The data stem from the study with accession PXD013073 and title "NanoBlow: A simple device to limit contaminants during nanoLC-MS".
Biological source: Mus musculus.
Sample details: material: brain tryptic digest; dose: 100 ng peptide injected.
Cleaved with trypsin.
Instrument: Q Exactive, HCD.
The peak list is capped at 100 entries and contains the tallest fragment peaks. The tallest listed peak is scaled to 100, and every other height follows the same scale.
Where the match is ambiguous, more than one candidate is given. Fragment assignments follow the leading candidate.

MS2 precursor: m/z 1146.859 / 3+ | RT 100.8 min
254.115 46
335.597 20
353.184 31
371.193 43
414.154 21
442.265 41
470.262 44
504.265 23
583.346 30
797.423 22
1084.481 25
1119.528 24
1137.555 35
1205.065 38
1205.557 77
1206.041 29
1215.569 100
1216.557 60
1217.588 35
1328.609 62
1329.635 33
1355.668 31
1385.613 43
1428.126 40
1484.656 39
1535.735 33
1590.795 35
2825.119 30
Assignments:
504.265	y4
1215.569	y10
1205.065	y20^2
1428.126	y24^2
1484.656	y25^2
371.193	b4
470.262	b5
583.346	b6
254.115	b3-H2O
353.184	b4-H2O
1328.609	b13-H2O
442.265	a5
1205.557	y20^2 isotope
Peptide candidates:
  SPSVVISDDEPGYDLDLFC(+57.02)IPNHYAEDLEK via the M+1 peak (toss-up)
Precursor neutral mass: 3437.555 Da (M+1 peak)